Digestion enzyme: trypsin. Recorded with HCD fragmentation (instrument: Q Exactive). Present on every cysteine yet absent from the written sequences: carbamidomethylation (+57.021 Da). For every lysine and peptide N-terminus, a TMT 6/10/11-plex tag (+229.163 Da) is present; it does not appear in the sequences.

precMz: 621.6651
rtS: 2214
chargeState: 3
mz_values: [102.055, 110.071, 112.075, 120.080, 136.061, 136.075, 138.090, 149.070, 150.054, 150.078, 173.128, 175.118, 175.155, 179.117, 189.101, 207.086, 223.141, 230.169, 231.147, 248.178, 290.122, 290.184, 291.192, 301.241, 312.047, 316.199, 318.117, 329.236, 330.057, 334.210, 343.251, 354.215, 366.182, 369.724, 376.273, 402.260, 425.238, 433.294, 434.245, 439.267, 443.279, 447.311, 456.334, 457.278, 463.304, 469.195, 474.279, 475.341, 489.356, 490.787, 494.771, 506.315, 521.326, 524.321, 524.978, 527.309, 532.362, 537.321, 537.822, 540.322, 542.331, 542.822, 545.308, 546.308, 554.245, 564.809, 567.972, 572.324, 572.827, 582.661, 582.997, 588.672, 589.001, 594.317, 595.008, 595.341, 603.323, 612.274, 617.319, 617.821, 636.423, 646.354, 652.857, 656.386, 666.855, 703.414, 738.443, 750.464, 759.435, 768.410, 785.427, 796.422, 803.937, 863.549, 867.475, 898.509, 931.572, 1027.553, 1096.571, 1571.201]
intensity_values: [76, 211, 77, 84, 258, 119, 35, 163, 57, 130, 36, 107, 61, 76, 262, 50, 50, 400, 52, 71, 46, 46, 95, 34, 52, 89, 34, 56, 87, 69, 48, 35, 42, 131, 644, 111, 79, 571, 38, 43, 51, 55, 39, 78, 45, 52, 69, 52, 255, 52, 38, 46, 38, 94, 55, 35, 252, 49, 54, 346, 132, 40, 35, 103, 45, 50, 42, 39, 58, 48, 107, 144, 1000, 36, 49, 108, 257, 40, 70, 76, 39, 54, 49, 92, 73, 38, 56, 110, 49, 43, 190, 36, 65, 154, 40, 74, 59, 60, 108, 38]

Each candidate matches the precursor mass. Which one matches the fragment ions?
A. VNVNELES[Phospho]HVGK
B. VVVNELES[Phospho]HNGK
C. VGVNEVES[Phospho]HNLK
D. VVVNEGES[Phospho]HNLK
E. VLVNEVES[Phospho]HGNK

A; VNVNELES[Phospho]HVGK.

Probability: 99%
Fragment matches: prec-H3PO4+++ at 589.001; y1 at 376.273; y2 at 433.294; tag ion at 230.169; y3 at 532.362; immonium H at 110.071; b5 at 785.427; y5-H3PO4++ at 369.724; b8-H3PO4 at 1096.571; b4 at 656.386; immonium E at 102.055; b9-H3PO4++ isotope at 617.821; b6 at 898.509; b10-H3PO4++ at 666.855; b9-H3PO4++ at 617.319; b7 at 1027.553; b1 at 329.236; y5-H3PO4 at 738.443; y7-H3PO4++ at 490.787; b2 at 443.279; b5-NH3 at 768.410; y6-H3PO4 at 867.475; y6-H3PO4++ at 434.245; a1 at 301.241